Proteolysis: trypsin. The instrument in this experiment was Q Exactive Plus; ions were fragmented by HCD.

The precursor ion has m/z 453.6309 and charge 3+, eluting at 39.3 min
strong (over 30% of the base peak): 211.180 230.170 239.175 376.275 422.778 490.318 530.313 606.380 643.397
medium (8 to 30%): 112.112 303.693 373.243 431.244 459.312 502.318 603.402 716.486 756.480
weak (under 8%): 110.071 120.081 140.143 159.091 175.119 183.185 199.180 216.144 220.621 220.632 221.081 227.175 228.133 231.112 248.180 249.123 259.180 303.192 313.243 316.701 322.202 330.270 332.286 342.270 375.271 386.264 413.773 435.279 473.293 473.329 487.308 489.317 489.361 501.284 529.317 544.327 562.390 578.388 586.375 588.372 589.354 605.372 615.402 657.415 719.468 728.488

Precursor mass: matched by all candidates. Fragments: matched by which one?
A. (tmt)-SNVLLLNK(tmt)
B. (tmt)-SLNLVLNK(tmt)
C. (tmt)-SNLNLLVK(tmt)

Answer: A, (tmt)-SNVLLLNK(tmt). The number of matched b and y ions is 8 for A, 6 for B and 3 for C.

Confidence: 99%
Annotation: 230.17 tag ion, 376.28 y1+, 431.24 b2+, 473.29 y2-NH3+, 490.32 y2+, 502.32 a3+, 530.31 b3+, 586.38 y3-NH3+, 603.40 y3+, 615.40 a4+, 643.40 b4+, 716.49 y4+, 728.49 a5+, 756.48 b5+